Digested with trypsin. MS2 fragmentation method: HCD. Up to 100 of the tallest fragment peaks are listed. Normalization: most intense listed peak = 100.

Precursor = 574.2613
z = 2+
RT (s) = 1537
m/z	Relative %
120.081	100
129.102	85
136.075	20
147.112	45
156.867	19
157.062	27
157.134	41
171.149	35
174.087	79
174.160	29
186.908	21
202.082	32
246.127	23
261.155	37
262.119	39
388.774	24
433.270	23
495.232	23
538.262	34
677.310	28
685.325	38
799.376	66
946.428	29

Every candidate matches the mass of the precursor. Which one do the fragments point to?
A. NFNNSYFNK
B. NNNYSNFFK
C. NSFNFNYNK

NSFNFNYNK, option C.

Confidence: 0.99
Peak identities: imm F (120.081), y1-H2O+ (129.102), imm Y (136.075), y1+ (147.112), a2+ (174.087), b2+ (202.082), y2+ (261.155), int(FN) (262.119), y4+ (538.262), y5+ (685.325), y6+ (799.376), y7+ (946.428)